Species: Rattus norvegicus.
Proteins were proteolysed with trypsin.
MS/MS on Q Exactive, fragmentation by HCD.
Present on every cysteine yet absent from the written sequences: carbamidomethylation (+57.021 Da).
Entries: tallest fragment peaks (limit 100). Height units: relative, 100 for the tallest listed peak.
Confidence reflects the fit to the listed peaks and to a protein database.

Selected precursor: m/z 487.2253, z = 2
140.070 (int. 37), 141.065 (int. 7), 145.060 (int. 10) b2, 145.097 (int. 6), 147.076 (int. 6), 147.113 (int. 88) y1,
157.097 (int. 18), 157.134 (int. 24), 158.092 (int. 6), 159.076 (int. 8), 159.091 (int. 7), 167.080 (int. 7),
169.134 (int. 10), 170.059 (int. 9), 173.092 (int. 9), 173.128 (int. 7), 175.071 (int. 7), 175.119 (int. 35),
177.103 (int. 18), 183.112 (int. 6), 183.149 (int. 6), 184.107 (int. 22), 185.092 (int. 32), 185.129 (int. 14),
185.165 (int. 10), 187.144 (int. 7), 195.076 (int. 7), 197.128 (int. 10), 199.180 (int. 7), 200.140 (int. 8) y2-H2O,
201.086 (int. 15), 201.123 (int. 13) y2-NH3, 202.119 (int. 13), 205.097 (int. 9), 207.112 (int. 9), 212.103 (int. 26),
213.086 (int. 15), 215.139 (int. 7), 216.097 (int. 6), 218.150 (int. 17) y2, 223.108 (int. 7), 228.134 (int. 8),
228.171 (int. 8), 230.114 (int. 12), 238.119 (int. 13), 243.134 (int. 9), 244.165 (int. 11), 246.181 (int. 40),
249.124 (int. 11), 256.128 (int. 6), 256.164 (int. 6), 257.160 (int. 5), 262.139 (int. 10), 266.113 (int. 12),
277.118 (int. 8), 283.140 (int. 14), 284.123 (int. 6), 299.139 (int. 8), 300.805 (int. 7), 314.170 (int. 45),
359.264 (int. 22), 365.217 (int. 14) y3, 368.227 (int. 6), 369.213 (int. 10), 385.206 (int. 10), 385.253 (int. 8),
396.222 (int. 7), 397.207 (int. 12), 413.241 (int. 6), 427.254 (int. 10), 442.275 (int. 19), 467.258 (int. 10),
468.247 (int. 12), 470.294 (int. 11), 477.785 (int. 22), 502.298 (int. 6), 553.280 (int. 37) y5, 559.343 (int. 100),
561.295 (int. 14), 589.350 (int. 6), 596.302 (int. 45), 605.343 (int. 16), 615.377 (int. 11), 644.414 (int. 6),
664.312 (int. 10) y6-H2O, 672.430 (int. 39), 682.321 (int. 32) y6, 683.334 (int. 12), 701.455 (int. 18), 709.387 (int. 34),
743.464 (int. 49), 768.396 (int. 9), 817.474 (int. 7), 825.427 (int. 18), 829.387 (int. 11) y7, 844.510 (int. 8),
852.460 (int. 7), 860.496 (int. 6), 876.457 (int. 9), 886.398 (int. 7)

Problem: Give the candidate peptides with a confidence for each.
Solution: SGFEGMFAK (prob. 99%)
Apparently also in the isolation window: QTALAELVK, charge 2, m/z 486.79; its peaks: 230.114 b2; 246.181 y2; 359.264 y3; 559.343 y5; 672.430 y6; 743.464 y7; 844.510 y8